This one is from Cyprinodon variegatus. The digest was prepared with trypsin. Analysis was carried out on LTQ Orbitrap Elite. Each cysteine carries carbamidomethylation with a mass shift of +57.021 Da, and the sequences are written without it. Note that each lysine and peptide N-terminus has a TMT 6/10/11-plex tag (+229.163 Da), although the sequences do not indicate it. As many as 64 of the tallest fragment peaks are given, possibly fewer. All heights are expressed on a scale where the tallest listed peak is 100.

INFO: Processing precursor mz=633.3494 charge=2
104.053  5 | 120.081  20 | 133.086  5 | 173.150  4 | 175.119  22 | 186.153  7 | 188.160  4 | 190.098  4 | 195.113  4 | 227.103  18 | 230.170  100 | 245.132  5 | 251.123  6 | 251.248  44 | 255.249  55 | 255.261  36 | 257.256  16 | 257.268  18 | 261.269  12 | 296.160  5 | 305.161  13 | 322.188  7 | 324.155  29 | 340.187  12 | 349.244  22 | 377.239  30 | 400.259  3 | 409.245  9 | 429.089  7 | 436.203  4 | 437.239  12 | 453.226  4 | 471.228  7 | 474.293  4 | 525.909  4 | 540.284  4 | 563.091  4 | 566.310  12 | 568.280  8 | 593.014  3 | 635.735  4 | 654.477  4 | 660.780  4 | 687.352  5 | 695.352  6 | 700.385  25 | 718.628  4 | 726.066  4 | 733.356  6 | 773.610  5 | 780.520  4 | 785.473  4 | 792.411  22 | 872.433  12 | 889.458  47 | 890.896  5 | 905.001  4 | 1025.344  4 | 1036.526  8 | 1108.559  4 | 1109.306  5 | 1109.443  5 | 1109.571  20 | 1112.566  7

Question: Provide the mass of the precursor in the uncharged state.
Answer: Computed: 1264.684 Da. Method: (m/z − 1.00728) × 2.

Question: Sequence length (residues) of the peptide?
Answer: Number of residues: 8.

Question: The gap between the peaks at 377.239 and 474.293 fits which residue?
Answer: A residue mass of 97.053, that of proline (P), matches the observed gap of 97.054.

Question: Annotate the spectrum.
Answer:
230.17  whole tag
889.46  y7
377.24  b1
324.16  internal PPE
700.39  b4
349.24  a1
175.12  y1
792.41  y6
120.08  immonium F
305.16  y2-NH3
340.19  internal PEL
872.43  y7-NH3
437.24  internal PPEL
566.31  y4
568.28  internal PPELM
471.23  internal PELM
322.19  y2
695.35  y5
104.05  immonium M
453.23  y3
474.29  b2
436.20  y3-NH3

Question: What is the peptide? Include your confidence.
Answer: FPPELMFR
Certainty: high

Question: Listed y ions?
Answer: y1, y2, y3, y4, y5, y6 and y7.